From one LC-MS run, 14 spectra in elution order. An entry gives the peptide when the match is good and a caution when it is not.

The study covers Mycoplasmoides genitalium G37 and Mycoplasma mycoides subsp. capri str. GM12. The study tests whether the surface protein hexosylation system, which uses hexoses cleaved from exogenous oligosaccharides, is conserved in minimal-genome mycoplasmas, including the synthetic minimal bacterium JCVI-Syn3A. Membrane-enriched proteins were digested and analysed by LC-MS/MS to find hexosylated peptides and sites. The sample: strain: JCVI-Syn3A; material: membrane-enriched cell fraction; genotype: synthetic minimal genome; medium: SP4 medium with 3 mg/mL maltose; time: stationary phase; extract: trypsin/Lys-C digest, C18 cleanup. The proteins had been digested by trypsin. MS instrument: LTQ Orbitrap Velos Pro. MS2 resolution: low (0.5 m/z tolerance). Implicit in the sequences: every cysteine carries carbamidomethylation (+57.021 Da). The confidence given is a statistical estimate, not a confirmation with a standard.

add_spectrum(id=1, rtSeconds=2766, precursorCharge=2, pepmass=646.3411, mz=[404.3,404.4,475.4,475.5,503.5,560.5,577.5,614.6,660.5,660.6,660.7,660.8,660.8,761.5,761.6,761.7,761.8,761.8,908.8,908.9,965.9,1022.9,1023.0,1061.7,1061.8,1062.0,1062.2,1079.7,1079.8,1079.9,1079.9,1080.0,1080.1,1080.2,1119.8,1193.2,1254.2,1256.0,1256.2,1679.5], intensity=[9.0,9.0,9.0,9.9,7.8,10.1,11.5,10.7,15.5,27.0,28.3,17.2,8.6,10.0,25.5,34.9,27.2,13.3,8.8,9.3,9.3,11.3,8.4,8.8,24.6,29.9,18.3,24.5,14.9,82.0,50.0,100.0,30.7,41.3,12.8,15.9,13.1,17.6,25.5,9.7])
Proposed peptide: VIGGGFTGQAGATR (0.90)
Formula: C55H90N18O18; Calculated monoisotopic mass: 1290.6680 Da; Protein match: Small ribosomal subunit protein uS9 (rpsI, A0AAE2EIW0); Position in protein: 69-82; Residues the ladder does not order: V1-I2, G8-Q9, G11-R14
Peak labels:
- y4, 404.3
- y5, 475.5
- y7, 660.7
- y8, 761.7
- y9, 908.9
- y10, 965.9
- y11, 1022.9
- y12, 1080.0
- y12-H2O, 1061.8
- b7-H2O, 614.6

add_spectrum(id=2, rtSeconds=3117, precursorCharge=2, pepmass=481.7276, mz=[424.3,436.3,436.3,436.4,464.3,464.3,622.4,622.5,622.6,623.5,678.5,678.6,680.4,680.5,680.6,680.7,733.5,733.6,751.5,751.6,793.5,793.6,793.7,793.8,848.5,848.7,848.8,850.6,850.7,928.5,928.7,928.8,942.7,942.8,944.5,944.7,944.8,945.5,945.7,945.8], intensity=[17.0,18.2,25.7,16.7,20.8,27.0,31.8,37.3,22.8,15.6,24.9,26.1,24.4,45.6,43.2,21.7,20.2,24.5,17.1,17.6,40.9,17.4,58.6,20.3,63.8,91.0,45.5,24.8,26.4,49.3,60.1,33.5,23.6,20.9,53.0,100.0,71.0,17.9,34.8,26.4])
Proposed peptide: NPEWFNR (0.90)
Formula: C44H59N13O12; Calculated monoisotopic mass: 961.4406 Da; Protein match: Transketolase (tkt, A0AAE2EHI4); Position in protein: 52-58; Residues the ladder does not order: F5-R7
Peak labels:
- y3, 436.3
- y4, 622.5
- y5, 751.6
- y6, 848.7
- y5-H2O, 733.5

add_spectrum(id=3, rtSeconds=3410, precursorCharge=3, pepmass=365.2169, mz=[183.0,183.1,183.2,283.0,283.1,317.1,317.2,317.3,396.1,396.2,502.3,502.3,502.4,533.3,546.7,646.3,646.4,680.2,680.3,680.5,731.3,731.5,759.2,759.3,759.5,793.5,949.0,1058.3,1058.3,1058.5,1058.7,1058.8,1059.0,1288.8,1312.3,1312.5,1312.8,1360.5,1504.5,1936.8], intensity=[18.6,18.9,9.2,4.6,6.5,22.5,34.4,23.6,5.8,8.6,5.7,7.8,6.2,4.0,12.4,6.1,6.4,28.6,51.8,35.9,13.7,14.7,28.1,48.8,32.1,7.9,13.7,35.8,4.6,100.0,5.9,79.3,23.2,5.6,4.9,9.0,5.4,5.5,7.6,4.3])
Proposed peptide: EGNIHLIIGK (0.90)
Formula: C49H84N14O14; Calculated monoisotopic mass: 1092.6291 Da; Protein match: Large ribosomal subunit protein uL1 (rplA, Q6MRY7); Position in protein: 168-177; Residues the ladder does not order: E1-N3, H5-I7, I8-K10
Peak labels:
- y3, 317.2
- y6, 680.3
- y7, 793.5
- b3-H2O, 283.1
- b4-H2O, 396.2
- b5-H2O, 533.3
- b6-H2O, 646.4
- b7-H2O, 759.3

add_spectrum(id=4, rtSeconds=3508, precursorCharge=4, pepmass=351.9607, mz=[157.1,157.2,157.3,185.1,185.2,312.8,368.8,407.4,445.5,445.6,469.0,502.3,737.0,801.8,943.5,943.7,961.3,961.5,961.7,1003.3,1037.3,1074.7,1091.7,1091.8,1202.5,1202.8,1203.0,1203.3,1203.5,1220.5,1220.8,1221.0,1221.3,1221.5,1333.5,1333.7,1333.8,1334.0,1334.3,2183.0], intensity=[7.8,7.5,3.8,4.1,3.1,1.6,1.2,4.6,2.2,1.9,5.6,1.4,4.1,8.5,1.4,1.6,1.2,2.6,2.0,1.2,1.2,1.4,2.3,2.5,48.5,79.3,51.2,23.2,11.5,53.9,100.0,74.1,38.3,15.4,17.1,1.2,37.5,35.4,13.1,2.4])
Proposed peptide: AIENIKPHLELK (0.90)
Formula: C64H109N17O18; Calculated monoisotopic mass: 1403.8136 Da; Protein match: Small ribosomal subunit protein uS7 (rpsG, Q8VMU1); Position in protein: 64-75; Residues the ladder does not order: N4-H8, L9-K12
Peak labels:
- y4, 502.3
- y9, 1091.8
- y10, 1220.8
- y11, 1333.8
- y11+++, 445.5
- b2, 185.1
- a2, 157.1

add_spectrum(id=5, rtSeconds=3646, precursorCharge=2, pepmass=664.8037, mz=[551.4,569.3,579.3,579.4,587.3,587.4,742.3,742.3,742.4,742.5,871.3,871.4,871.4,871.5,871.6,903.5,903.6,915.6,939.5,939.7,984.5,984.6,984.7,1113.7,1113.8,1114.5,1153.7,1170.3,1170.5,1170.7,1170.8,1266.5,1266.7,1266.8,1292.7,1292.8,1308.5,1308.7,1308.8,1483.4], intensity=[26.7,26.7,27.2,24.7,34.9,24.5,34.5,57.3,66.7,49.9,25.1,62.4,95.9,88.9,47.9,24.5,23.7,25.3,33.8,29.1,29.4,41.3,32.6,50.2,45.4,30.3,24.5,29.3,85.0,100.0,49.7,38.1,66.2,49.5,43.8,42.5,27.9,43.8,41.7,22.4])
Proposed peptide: GTWLEYETDSK (0.99)
Formula: C59H85N13O22; Calculated monoisotopic mass: 1327.5932 Da; Protein match: DNA-directed RNA polymerase subunit beta (rpoB, Q6MRX6); Position in protein: 241-251; Residues the ladder does not order: G1-T2, E7-K11
Peak labels:
- y5, 579.3
- y6, 742.4
- y7, 871.4
- y8, 984.6
- y9, 1170.7
- b5, 587.3
- y9-NH3, 1153.7
- b5-H2O, 569.3

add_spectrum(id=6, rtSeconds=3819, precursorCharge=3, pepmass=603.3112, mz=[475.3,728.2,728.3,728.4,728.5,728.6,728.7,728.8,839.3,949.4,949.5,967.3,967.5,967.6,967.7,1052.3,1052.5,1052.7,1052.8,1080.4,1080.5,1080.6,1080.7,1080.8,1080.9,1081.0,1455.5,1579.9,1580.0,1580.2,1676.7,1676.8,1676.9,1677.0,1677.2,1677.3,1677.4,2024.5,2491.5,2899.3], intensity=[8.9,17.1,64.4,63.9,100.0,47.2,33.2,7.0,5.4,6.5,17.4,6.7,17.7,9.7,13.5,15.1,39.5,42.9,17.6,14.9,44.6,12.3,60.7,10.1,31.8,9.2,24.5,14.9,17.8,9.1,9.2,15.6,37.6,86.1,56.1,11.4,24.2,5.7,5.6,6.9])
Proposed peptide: MPMVLHGGSGIPQEQVK (0.90)
Formula: C78H130N22O23S2; Calculated monoisotopic mass: 1806.9121 Da; Protein match: Fructose-1,6-bisphosphate aldolase, class II (fba, A0AAE2JTJ6); Position in protein: 209-225; Residues the ladder does not order: M3-G10, P12-K17
Peak labels:
- y6, 728.5
- y15, 1580.0
- y16, 1677.0
- y16++, 839.3
- b10, 967.5
- b11, 1080.7
- b10-H2O, 949.5
- b10-H2O++, 475.3

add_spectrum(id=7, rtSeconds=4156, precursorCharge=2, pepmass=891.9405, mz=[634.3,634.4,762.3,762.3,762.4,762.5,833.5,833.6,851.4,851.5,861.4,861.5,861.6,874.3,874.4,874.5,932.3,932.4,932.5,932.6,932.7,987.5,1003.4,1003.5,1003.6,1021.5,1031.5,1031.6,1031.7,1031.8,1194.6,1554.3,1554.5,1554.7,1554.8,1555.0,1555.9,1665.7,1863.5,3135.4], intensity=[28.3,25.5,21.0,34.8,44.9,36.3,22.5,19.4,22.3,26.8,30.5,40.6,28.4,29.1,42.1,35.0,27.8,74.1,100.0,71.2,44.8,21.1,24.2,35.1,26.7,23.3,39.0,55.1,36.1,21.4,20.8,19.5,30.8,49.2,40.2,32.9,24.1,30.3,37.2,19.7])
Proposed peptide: TIDSDGYVAVQLGTTDK (0.90)
Formula: C76H123N19O30; Calculated monoisotopic mass: 1781.8683 Da; Protein match: Large ribosomal subunit protein uL3 (rplC, Q6MSM6); Position in protein: 39-55; Residues the ladder does not order: T1-G6, L12-K17
Peak labels:
- y6, 634.3
- y7, 762.4
- y8, 861.5
- y9, 932.5
- y10, 1031.6
- y11, 1194.6
- b8, 851.5
- b10, 1021.5
- b8-H2O, 833.5
- b10-H2O, 1003.5

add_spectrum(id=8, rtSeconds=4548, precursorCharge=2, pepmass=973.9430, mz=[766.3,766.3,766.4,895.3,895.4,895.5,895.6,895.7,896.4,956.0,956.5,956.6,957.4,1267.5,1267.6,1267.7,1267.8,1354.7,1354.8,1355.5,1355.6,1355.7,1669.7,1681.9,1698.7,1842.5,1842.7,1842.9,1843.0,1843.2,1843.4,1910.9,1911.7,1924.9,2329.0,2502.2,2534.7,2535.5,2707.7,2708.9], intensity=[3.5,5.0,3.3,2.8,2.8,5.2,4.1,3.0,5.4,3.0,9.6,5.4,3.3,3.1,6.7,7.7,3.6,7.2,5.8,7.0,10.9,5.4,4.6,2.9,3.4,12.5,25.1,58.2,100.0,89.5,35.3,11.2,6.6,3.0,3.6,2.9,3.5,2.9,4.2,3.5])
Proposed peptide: FTTDGASGDTVEFNNIMK (0.90)
Formula: C83H127N21O31S; Calculated monoisotopic mass: 1945.8728 Da; Protein match: Prolipoprotein (TS59_0850, A0AAE2EIC8); Position in protein: 82-99; Residues the ladder does not order: F1-T2, T3-A6, G8-V11, F13-I16, M17-K18
Peak labels:
- y6, 766.3
- y7, 895.5
- y11, 1267.7
- y12, 1354.7
- y16, 1698.7
- b16, 1669.7
- y16-NH3, 1681.9

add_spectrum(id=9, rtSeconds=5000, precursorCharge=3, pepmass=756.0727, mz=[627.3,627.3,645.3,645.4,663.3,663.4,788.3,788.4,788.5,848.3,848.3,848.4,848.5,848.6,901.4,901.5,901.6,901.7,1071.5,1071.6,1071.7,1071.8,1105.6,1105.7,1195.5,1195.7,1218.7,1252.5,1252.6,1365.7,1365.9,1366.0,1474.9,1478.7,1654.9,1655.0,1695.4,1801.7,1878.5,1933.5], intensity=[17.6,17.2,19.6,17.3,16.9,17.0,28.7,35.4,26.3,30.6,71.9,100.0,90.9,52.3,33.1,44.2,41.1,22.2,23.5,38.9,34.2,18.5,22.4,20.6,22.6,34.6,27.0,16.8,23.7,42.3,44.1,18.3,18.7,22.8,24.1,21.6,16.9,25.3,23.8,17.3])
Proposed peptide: AAIEAGVNNQNIGIIDNGEILK (0.60)
Peak labels:
- y7, 788.4
- y8, 901.5
- y10, 1071.6
- y15, 1654.9
- b12, 1195.7
- b13, 1252.6
- b13++, 627.3
- b14, 1365.9
- b15, 1478.7

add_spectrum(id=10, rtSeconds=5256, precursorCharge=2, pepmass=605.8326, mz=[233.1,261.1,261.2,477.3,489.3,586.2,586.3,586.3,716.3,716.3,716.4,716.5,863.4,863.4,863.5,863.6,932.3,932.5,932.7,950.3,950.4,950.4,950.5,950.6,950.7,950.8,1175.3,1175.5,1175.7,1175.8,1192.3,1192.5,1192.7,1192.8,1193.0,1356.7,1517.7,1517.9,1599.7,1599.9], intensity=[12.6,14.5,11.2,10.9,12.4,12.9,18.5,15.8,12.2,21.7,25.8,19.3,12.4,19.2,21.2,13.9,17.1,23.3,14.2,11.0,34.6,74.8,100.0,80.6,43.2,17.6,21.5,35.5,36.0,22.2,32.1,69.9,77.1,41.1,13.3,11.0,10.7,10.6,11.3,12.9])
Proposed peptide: IFSFLNSINR (0.90)
Formula: C56H87N15O15; Calculated monoisotopic mass: 1209.6506 Da; Protein match: Alpha/beta hydrolase fold family protein (TS59_0643, A0AAE2JTR6); Position in protein: 40-49; Residues the ladder does not order: I1-F2, L5-N6, S7-R10
Peak labels:
- y4, 489.3
- y6, 716.4
- y7, 863.5
- y8, 950.5
- b2, 261.1
- y5-NH3, 586.3
- y8-H2O, 932.5
- b4-H2O, 477.3
- a2, 233.1

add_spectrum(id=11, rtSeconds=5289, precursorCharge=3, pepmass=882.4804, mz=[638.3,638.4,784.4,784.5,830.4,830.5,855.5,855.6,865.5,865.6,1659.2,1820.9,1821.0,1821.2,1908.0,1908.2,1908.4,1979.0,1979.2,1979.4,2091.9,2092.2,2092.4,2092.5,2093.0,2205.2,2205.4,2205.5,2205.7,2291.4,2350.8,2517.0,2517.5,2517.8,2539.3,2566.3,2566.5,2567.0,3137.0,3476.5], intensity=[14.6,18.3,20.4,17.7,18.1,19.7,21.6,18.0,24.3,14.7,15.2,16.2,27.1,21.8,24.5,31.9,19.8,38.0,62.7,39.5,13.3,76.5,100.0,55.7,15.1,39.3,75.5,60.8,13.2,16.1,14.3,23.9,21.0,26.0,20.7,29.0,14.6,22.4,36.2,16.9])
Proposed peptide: VNNLIIASGSTPNHLPLPGFDQGRK (0.60)
Peak labels:
- y17, 1821.0
- y18, 1908.2
- y19, 1979.2
- y20, 2092.4
- y21, 2205.4
- y15-H2O, 1659.2
- b9-NH3, 865.5
- y15-H2O++ or y15-NH3++, 830.4

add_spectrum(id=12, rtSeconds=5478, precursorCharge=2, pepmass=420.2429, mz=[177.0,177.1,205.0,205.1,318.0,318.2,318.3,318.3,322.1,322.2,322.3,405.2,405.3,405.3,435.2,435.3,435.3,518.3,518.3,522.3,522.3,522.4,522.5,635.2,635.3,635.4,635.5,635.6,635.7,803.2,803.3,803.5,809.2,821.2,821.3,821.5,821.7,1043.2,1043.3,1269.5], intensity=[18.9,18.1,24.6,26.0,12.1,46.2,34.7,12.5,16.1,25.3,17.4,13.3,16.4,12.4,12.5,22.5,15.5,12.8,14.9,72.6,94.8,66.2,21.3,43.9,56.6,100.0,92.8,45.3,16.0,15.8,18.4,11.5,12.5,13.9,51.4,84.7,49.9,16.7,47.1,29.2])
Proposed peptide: GFLSLFR (0.98)
Formula: C41H62N10O9; Calculated monoisotopic mass: 838.4701 Da; Protein match: Phosphonate ABC transporter, permease protein PhnE (phnE, A0AAE2JSZ0); Position in protein: 134-140; Residues the ladder does not order: G1-F2, F6-R7
Peak labels:
- y2, 322.2
- y3, 435.3
- y4, 522.3
- y5, 635.4
- b2, 205.1
- b3, 318.2
- b4, 405.3
- b5, 518.3
- a2, 177.0

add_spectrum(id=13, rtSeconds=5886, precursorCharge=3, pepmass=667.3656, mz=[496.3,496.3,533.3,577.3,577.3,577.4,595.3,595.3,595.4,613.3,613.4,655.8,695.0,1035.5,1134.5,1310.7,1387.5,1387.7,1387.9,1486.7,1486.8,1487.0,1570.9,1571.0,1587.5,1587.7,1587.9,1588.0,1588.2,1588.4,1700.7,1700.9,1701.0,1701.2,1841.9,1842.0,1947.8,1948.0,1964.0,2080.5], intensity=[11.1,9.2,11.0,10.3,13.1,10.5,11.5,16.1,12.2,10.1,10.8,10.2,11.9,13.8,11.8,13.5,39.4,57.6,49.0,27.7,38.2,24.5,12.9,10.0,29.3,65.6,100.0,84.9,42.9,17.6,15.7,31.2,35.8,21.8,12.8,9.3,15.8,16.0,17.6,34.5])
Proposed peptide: EAVITVPGVVGLANFSANNK (0.90)
Formula: C89H146N24O28; Calculated monoisotopic mass: 1999.0738 Da; Protein match: Asp23 family protein (TS59_0529, A0AAE2EIZ9); Position in protein: 14-33; Residues the ladder does not order: E1-V3, P7-V9, G11-F15, S16-K20
Peak labels:
- y5, 533.3
- y10, 1035.5
- y11, 1134.5
- y14, 1387.7
- y15, 1486.8
- y16, 1587.9
- y17, 1701.0
- b6, 613.4
- y16-NH3, 1570.9
- b5-H2O, 496.3
- b6-H2O or b13-H2O++, 595.3

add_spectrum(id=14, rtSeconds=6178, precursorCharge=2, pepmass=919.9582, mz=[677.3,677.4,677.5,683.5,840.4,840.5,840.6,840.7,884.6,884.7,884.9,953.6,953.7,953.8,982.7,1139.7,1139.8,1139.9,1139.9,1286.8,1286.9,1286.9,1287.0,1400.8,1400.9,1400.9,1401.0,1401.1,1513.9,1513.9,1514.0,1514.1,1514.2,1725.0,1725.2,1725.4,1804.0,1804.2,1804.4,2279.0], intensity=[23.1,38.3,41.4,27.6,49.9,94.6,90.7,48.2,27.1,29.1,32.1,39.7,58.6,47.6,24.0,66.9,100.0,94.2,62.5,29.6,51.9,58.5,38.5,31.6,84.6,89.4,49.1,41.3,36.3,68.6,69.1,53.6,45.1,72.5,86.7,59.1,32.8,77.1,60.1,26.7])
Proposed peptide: NPNLNFWIYSLDNTK (0.90)
Formula: C85H123N21O25; Calculated monoisotopic mass: 1837.8999 Da; Protein match: Alpha/beta hydrolase fold family protein (TS59_0643, A0AAE2JTR6); Position in protein: 62-76; Residues the ladder does not order: P2-N3, S10-K15
Peak labels:
- y6, 677.5
- y7, 840.5
- y8, 953.7
- y9, 1139.8
- y10, 1286.9
- y11, 1400.9
- y12, 1514.0
- y14, 1725.2
- b6-NH3, 683.5
- b8-NH3, 982.7